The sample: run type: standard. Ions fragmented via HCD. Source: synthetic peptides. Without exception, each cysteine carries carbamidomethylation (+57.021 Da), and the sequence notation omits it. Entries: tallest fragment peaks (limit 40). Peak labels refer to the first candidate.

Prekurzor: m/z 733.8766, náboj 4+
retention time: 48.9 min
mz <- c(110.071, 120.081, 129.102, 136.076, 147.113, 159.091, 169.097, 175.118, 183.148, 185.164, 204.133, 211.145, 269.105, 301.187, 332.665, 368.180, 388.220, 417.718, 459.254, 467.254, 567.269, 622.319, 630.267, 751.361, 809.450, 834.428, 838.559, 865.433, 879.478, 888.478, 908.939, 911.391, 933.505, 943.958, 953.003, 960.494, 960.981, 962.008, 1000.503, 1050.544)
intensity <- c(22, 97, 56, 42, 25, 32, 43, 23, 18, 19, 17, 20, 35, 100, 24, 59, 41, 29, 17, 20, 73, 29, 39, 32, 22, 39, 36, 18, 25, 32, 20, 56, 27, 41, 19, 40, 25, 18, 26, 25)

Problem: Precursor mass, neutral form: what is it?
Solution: Multiplying (m/z − 1.00728) by 4 gives a neutral mass of 2931.477 Da.

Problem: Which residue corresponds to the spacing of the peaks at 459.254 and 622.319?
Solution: The peaks are 163.065 apart, matching tyrosine (Y) with residue mass 163.063.

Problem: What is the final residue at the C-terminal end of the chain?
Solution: Lysine (K).

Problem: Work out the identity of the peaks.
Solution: 301.187 (y3) | 120.081 (imm(F)) | 567.269 (b5) | 368.180 (b3) | 911.391 (y8) | 129.102 (y1-H2O) | 169.097 (int(PA)) | 136.076 (imm(Y)) | 388.220 (y4) | 943.958 (y18++) | 834.428 (b8) | 269.105 (b2) | 888.478 (b18++) | 751.361 (y7) | 622.319 (y6) | 417.718 (b8++) | 933.505 (b9) | 1000.503 (y19++) | 879.478 (b18-H2O++) | 147.113 (y1) | 332.665 (b6++) | 110.071 (imm(H)) | 809.450 (b16++) | 467.254 (b9++) | 953.003 (b19-H2O++) | 962.008 (b19++) | 204.133 (y2) | 459.254 (y5)

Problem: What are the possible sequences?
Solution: MHVAQPAVVLASSRGIASFVCEYASPGK, 99%